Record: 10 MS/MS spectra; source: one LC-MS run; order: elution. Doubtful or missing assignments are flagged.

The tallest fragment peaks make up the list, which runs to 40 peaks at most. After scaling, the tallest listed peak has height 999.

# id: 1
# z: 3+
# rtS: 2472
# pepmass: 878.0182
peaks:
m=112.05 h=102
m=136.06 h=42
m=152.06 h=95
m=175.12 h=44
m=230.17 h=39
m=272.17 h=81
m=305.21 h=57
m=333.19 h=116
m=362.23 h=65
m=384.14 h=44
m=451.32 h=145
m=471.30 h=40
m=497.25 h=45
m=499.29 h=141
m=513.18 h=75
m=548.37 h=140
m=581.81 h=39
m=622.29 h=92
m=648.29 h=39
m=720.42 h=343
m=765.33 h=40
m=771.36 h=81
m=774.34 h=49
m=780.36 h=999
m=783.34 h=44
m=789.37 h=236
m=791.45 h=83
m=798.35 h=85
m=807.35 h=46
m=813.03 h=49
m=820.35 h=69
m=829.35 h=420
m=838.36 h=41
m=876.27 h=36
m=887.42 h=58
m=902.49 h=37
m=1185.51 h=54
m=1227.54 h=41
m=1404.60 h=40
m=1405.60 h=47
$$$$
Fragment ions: y(1) +R = 175.12 | y(2) +P = 272.17 | y(9) = 887.42 | b(1) +(+304.21)-G = 362.23 | b(2) +H = 499.29 | y(13)-H3PO4 = 1185.51 | b(4)-H3PO4++ = 333.19 | b(8)-H3PO4++ = 497.25 | a(2) = 471.30 | intact tag = 305.21
Hits:
* (+304.21)-GHPS(+79.97)AGAEEEGGS(+79.97)DGSAAEAEPR [strong, 85%]

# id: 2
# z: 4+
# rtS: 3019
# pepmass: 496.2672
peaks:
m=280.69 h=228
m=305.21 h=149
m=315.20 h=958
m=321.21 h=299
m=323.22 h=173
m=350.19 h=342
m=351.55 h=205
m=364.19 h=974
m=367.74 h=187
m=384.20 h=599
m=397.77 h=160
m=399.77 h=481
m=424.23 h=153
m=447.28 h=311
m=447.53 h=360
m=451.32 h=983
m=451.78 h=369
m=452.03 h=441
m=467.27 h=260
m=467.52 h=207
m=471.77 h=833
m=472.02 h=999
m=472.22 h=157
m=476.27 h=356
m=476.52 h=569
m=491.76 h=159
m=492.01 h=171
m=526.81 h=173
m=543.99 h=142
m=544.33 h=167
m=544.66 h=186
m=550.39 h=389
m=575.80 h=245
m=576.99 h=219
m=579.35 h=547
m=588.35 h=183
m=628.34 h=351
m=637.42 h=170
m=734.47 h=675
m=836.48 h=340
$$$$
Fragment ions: y(1) +K(+304.21) = 451.32 | y(2) +V = 550.39 | y(3) +S = 637.42 | y(4) +P = 734.47 | y(4)++ = 367.74 | y(8)++ = 628.34 | b(2)++ +(+304.21)-VR = 280.69 | b(3)++ +S(+79.97) = 364.19 | y(8)-H3PO4++ = 579.35 | b(3)-H3PO4++ = 315.20 | b(7)-H3PO4++ = 575.80 | precursor-H3PO4++++ = 471.77 | precursor-H2O++++ = 491.76 | precursor-NH3++++ = 492.01 | intact tag = 305.21 | precursor-H3PO4++++ isotope = 472.02
Hits:
* (+304.21)-VRS(+79.97)PTRS(+79.97)PSVK(+304.21) [strong, 90%]
* (+304.21)-VRS(+79.97)PT(+79.97)RSPSVK(+304.21) [very weak, 5%]

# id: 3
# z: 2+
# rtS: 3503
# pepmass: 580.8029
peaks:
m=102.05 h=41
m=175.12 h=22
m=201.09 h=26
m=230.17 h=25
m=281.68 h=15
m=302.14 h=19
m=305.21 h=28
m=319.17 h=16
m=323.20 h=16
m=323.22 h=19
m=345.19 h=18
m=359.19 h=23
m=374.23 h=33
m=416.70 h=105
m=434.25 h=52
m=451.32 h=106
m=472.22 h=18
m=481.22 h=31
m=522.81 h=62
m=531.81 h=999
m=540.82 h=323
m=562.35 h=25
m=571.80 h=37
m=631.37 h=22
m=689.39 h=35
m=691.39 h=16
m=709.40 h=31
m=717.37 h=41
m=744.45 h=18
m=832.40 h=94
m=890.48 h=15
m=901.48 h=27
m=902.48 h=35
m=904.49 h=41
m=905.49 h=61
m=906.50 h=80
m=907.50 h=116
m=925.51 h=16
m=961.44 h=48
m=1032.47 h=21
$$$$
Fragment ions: y(1) +R = 175.12 | y(3) +SG = 319.17 | y(7) = 689.39 | b(1) +(+304.21)-S(+79.97) = 472.22 | y(3)-NH3 = 302.14 | b(4)-H3PO4 = 631.37 | b(5)-H3PO4 = 744.45 | precursor-H3PO4++ = 531.81 | precursor-H2O++ = 571.80 | intact tag = 305.21
Hits:
* (+304.21)-S(+79.97)GSIISGR [weak, 50%]

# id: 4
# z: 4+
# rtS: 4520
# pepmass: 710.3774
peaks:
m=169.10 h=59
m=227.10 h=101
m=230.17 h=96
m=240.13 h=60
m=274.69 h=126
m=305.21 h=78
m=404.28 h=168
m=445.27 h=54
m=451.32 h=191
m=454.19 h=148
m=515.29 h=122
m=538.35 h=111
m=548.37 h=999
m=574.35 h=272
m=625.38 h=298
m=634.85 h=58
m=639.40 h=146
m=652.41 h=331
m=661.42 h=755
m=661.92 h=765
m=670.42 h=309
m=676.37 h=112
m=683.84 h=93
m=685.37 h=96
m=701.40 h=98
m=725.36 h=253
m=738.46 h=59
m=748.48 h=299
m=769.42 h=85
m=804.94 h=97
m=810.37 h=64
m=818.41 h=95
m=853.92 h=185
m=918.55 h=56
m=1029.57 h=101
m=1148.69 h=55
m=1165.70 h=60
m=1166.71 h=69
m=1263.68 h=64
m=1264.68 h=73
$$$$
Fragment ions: y(1) +K(+304.21) = 451.32 | y(2) +P = 548.37 | y(2)++ = 274.69 | b(12)++ = 683.84 | b(15)++ +TPA = 818.41 | b(16)++ +A = 853.92 | y(6)-NH3++ = 445.27 | b(9)-H3PO4 = 1029.57 | b(9)-H3PO4++ = 515.29 | b(12)-H3PO4++ = 634.85 | b(13)-H3PO4++ = 685.37 | b(13)-H2O++ = 725.36 | b(15)-H3PO4++ = 769.42 | b(16)-H3PO4++ = 804.94 | int PAA = 240.13 | intact tag = 305.21
Hits:
* (+304.21)-RAASAAGAS(+79.97)PAATPAAPESGTIPK(+304.21) [moderate, 80%]

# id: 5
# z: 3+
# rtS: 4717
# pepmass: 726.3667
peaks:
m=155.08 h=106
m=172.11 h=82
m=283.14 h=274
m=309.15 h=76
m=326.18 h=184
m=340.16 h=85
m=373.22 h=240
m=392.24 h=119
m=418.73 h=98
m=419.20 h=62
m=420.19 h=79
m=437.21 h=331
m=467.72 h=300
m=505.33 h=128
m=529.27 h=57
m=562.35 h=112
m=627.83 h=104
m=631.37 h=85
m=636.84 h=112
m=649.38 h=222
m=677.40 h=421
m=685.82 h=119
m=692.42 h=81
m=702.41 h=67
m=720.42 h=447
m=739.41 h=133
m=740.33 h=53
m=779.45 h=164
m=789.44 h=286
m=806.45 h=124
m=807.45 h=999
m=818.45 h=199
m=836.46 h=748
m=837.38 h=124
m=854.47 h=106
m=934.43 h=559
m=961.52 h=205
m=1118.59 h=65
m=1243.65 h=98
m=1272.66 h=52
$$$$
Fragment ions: y(3) +PTR = 373.22 | y(6) +LSS(+79.97) = 740.33 | y(7) +P = 837.38 | y(7)++ = 419.20 | y(8) +P = 934.43 | y(8)++ = 467.72 | y(13)++ = 685.82 | b(1) +(+304.21)-S = 392.24 | b(2) +I = 505.33 | b(3) +G = 562.35 | b(4) +S = 649.38 | b(5) +A = 720.42 | b(6) +S = 807.45 | b(8) +PG = 961.52 | b(11) +PGQ = 1243.65 | y(5)-H3PO4 = 529.27 | y(7)-H3PO4 = 739.41 | y(8)-H3PO4 = 836.46 | y(8)-H3PO4++ = 418.73 | y(11)-H3PO4 = 1118.59 | y(13)-H3PO4 = 1272.66 | y(13)-H3PO4++ = 636.84 | b(4)-H2O = 631.37 | b(5)-H2O = 702.41 | b(6)-H2O = 789.44 | a(5) = 692.42 | a(6) = 779.45 | int PG = 155.08 | int PGQ = 283.14 | int PGPG = 309.15 | int GPGQ = 340.16 | int PGPGQ = 437.21
Hits:
* (+304.21)-SIGSASPGPGQPPLSS(+79.97)PTR [weak, 55%]
* (+304.21)-SLGSASPGPGQPPLSS(+79.97)PTR [very weak, 30%]
* (+304.21)-SIGSASPGPGQPPLS(+79.97)SPTR [very weak, 10%]

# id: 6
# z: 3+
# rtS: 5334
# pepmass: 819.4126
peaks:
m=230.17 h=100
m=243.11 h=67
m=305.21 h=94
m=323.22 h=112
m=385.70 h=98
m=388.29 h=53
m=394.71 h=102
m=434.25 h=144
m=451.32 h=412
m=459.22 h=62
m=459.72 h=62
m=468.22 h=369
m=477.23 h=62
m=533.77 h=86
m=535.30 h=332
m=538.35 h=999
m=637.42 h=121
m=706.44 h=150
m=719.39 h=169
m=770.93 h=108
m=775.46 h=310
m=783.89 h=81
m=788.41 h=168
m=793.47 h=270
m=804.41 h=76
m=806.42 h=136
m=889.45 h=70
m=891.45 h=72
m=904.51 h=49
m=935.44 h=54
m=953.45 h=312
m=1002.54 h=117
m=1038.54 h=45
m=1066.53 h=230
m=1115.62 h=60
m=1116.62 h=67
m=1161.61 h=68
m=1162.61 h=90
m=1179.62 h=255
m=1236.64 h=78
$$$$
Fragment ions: y(1) +K(+304.21) = 451.32 | y(2) +S = 538.35 | y(3) +V = 637.42 | y(4) +S(+79.97) = 804.41 | y(5) +S = 891.45 | b(1) +(+304.21)-E = 434.25 | b(2) +T = 535.30 | b(4) +PS = 719.39 | b(5) +S = 806.42 | b(6) +M(+15.99) = 953.45 | b(7) +L = 1066.53 | b(8) +L = 1179.62 | b(9) +G = 1236.64 | y(4)-H3PO4 = 706.44 | y(5)-H3PO4 = 793.47 | b(5)-H2O = 788.41 | b(6)-CH4SO = 889.45 | b(6)-H2O = 935.44 | b(7)-CH4SO = 1002.54 | b(8)-CH4SO = 1115.62 | b(8)-H2O = 1161.61 | a(7) = 1038.54 | int NQ = 243.11 | intact tag = 305.21 | b(8)-CH4SO isotope = 1116.62 | b(8)-H2O isotope = 1162.61
Hits:
* (+304.21)-ETPSSM(+15.99)LLGSNQSS(+79.97)VSK(+304.21) [very strong, 98%]

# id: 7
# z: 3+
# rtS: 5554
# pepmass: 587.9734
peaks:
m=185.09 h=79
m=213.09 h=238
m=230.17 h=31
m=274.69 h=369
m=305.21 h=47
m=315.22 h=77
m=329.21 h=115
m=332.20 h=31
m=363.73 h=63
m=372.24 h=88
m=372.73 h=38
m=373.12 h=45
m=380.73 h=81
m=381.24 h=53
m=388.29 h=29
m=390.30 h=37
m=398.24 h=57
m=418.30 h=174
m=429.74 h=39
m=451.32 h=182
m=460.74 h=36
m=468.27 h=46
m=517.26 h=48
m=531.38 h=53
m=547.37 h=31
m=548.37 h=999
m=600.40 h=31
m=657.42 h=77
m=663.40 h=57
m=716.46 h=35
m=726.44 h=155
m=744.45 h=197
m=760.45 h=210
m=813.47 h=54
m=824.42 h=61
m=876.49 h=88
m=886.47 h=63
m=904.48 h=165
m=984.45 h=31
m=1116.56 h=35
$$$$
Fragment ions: y(1) +K(+304.21) = 451.32 | y(2) +P = 548.37 | y(2)++ = 274.69 | y(3) +D = 663.40 | y(3)++ = 332.20 | y(4) +P = 760.45 | y(4)++ = 380.73 | y(5)++ +C(+57.02) = 460.74 | b(1) +(+304.21)-I = 418.30 | b(2) +L = 531.38 | b(3)-H3PO4 = 600.40 | b(4)-H3PO4 = 657.42 | b(5)-H3PO4 = 744.45 | b(5)-H2O = 824.42 | b(6)-H3PO4 = 904.48 | b(6)-H2O = 984.45 | b(8)-H3PO4 = 1116.56 | a(1) = 390.30 | int PD-CO = 185.09 | int PD = 213.09 | int C(+57.02)PD = 373.12 | intact tag = 305.21
Hits:
* (+304.21)-ILS(+79.97)GSC(+57.02)PDPK(+304.21) [very strong, 98%]

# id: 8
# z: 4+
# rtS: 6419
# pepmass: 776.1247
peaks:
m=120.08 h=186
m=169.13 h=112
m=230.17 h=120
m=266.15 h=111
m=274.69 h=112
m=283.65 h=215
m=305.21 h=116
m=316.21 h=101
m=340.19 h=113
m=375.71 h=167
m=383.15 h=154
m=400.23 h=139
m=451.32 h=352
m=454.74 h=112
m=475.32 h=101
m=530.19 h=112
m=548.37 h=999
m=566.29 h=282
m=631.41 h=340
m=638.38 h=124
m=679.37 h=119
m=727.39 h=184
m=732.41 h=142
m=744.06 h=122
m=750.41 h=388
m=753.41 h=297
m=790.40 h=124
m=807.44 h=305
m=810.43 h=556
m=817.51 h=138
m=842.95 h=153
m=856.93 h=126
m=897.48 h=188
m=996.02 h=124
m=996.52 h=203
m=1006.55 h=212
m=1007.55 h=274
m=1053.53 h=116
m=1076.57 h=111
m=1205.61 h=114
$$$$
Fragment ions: y(3) +PQR = 400.23 | b(2) +(+304.21)-NM(+15.99) = 566.29 | b(3) +L = 679.37 | b(4) +A = 750.41 | b(5) +F = 897.48 | y(10)-H2O++ = 790.40 | y(12)-H3PO4++ = 807.44 | y(13)-H3PO4++ = 842.95 | b(7)-H3PO4 = 1053.53 | imm(F) = 120.08 | intact tag = 305.21
Hits:
* (+304.21)-NM(+15.99)LAFSS(+79.97)PAAGGVC(+57.02)EPLK(+304.21)S(+79.97)PQR [moderate, 75%]
* (+304.21)-NM(+15.99)LAFS(+79.97)SPAAGGVC(+57.02)EPLK(+304.21)S(+79.97)PQR [very weak, 10%]

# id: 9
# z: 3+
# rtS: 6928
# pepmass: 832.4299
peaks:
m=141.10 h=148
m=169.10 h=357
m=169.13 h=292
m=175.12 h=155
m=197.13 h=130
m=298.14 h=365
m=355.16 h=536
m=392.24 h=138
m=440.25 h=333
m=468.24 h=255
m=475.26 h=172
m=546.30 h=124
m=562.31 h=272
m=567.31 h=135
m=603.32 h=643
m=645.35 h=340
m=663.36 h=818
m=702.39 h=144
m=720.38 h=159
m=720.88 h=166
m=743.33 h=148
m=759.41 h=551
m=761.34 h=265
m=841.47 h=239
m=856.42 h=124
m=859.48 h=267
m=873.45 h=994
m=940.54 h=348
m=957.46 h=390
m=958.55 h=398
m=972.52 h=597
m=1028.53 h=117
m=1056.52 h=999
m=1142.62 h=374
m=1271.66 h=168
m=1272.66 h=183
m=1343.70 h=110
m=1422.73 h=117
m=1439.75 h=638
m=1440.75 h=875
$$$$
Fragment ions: y(1) +R = 175.12 | y(5) = 475.26 | y(6) +A = 546.30 | y(7) +G = 603.32 | y(8) +V = 702.39 | y(9) +G = 759.41 | y(10) +N = 873.45 | y(11) +V = 972.52 | y(13) +GL = 1142.62 | y(14) +E = 1271.66 | y(16) +PA = 1439.75 | y(16)++ = 720.38 | b(1) +(+304.21)-S = 392.24 | b(4) +S(+79.97)TT = 761.34 | b(6) +PV = 957.46 | b(7) +V = 1056.52 | y(10)-NH3 = 856.42 | y(16)-NH3 = 1422.73 | b(3)-H3PO4 = 562.31 | b(4)-H3PO4 = 663.36 | b(4)-H2O = 743.33 | b(6)-H3PO4 = 859.48 | b(7)-H3PO4 = 958.55 | a(7) = 1028.53 | int PA-CO = 141.10 | int PA = 169.10 | int PV-CO = 169.13 | int PV = 197.13 | int PAE = 298.14 | int PAEG = 355.16 | int PAEGL = 468.24 | int PAEGLV = 567.31 | y(16)++ isotope = 720.88 | y(14) isotope = 1272.66 | y(16) isotope = 1440.75
Hits:
* (+304.21)-SS(+79.97)TTPVVPAEGLVNGVGASGGVR [moderate, 70%]
* (+304.21)-SSTT(+79.97)PVVPAEGLVNGVGASGGVR [very weak, 15%]
* (+304.21)-SST(+79.97)TPVVPAEGLVNGVGASGGVR [very weak, 15%]

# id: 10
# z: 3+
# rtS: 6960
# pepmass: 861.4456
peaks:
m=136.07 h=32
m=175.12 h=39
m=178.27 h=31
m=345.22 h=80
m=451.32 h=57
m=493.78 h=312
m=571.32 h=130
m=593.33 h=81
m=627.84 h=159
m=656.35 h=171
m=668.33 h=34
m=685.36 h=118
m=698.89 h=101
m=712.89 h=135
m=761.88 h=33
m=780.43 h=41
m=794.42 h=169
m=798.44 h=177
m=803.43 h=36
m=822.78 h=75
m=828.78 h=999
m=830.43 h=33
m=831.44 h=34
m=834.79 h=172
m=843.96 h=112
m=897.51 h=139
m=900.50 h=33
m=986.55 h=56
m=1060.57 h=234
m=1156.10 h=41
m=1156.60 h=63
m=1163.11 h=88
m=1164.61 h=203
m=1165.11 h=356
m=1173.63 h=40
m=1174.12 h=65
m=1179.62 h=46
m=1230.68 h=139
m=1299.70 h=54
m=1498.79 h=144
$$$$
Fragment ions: none
Hits: unknown

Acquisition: TMT-labelled peptides enriched for phosphopeptides (pS/pT/pY), fractionated, analysed by LC-MS with a 180 min gradient. Sample details: fraction: 1. Protease: trypsin. Fragmentation method: HCD.